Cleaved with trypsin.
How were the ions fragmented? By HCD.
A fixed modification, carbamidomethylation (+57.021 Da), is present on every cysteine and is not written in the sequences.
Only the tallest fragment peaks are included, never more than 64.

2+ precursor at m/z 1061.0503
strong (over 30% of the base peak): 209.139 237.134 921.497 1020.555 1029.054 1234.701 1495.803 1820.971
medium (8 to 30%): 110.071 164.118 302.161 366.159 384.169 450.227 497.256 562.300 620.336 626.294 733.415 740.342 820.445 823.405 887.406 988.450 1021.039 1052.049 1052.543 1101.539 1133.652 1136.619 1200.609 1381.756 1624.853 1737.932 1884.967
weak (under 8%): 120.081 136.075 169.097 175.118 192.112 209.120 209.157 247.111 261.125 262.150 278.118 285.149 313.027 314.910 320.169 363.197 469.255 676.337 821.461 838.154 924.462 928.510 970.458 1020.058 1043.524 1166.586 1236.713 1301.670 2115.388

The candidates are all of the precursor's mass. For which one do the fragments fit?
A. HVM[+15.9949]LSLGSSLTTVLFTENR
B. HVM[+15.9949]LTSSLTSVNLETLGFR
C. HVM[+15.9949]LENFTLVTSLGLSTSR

Candidate C: HVM[+15.9949]LENFTLVTSLGLSTSR.

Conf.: 99%
Fragment assignments: 175.118 y1, 262.150 y2, 363.197 y3, 450.227 y4, 620.336 y6, 733.415 y7, 820.445 y8, 921.497 y9, 1020.555 y10, 1133.652 y11, 1234.701 y12, 1381.756 y13, 1495.803 y14, 1624.853 y15, 1737.932 y16, 1884.967 y17, 237.134 b2, 384.169 b3, 497.256 b4, 626.294 b5, 740.342 b6, 887.406 b7, 988.450 b8, 1101.539 b9, 1200.609 b10, 1301.670 b11, 1820.971 y17-CH4SO, 320.169 b3-CH4SO, 366.159 b3-H2O, 562.300 b5-CH4SO, 676.337 b6-CH4SO, 823.405 b7-CH4SO, 209.139 a2, 469.255 a4, 1029.054 parent-CH4SO(2+), 1052.049 parent-H2O(2+), 1052.543 parent-NH3(2+), 247.111 int(VM[+15.9949]), 261.125 int(M[+15.9949]L), 110.071 immonium H, 120.081 immonium F